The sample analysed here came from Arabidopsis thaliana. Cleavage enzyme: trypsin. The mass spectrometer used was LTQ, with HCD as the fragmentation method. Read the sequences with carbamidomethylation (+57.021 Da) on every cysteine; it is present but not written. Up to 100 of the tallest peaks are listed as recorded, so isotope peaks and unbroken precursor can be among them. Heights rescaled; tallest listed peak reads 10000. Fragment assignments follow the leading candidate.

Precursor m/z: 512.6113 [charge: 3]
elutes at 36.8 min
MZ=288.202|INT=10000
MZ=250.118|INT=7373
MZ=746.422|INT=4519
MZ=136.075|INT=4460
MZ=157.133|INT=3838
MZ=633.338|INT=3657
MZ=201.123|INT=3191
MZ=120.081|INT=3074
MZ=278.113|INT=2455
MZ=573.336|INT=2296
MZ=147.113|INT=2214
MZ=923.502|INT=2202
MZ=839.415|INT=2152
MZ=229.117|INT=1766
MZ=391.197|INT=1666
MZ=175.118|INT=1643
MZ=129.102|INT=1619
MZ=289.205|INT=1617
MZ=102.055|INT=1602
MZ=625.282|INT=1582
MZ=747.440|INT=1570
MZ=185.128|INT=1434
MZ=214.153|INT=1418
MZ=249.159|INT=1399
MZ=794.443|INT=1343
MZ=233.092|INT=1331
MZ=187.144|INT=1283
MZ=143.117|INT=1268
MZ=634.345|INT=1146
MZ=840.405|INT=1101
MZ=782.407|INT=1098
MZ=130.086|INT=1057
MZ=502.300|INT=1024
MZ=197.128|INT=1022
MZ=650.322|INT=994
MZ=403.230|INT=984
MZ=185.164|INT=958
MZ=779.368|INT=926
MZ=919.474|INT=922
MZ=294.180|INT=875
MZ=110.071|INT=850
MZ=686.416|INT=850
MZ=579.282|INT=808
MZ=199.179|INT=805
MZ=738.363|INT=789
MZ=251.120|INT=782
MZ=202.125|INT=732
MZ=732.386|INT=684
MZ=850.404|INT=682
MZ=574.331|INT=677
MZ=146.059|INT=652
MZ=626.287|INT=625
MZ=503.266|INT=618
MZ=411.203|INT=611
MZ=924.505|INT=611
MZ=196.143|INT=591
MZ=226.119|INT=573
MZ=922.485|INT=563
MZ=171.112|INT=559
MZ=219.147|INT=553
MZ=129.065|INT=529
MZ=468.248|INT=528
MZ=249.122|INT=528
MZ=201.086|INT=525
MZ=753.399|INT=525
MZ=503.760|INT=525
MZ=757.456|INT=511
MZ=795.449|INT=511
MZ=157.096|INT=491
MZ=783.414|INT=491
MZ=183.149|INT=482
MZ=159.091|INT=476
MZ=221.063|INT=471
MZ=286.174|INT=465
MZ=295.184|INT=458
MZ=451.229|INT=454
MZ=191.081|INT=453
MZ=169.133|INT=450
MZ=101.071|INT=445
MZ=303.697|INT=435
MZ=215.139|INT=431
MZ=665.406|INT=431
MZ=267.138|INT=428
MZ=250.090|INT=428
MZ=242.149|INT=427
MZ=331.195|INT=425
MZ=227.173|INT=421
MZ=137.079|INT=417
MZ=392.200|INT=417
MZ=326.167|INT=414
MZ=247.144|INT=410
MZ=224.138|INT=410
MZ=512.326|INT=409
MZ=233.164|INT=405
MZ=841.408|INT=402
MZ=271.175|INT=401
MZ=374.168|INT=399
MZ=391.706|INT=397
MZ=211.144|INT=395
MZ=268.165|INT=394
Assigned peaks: 101.071 Imm-Q | 102.055 Imm-E | 110.071 Imm-H | 175.118 y1 | 226.119 b4 2+ | 242.149 internal ALG | 271.175 y2-NH3 | 288.202 y2 | 289.205 y2 isotope | 403.230 y3 | 451.229 b4 | 573.336 y5 | 579.282 b5 | 650.322 b6 | 686.416 y6 | 757.456 y7 | 779.368 b7 | 850.404 b8
Proposed peptide: HALEQAEALGIDIR (confidence 99%)
Chemical formula: C66H110N20O22
Precursor mass error: +1.1 ppm
Intensity explained: 22%
Residues whose order the peaks leave open: H1-E4, G10-I11
Likely also present: ALTLSDFEK, 2+, precursor 512.27. Ions: 147.113 y1 | 185.128 b2 | 286.174 b3 | 625.282 y5 | 738.363 y6 | 839.415 y7